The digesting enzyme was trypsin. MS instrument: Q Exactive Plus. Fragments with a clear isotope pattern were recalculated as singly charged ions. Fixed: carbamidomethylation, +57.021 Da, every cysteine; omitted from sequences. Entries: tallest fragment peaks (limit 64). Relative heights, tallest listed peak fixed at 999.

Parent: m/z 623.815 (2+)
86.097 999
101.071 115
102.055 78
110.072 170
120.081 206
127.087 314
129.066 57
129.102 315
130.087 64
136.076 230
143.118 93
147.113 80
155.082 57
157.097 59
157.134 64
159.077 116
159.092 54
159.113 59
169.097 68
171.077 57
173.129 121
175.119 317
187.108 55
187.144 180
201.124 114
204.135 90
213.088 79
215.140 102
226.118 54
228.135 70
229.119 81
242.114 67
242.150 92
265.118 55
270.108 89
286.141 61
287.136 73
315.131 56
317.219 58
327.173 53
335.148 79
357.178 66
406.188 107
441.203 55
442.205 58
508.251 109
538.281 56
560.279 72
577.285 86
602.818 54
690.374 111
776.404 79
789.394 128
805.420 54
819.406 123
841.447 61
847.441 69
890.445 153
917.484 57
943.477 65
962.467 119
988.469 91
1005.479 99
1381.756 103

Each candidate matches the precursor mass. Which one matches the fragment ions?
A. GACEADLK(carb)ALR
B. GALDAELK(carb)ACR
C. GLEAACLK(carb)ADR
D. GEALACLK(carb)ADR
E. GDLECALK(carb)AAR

Choice B (GALDAELK(carb)ACR). Matched b and y ions by option: 2 for A, 12 for B, 1 for C, 1 for D and 2 for E.

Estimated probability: 90%
Peak labels:
y1	175.12
y2	335.15
y3	406.19
y4	577.29
y5	690.37
y6	819.41
y7	890.45
y8	1005.48
b2	129.07
b3	242.15
b4	357.18
b8	841.45
y8-NH3	988.47
a2	101.07
immonium L/I	86.10
immonium E	102.06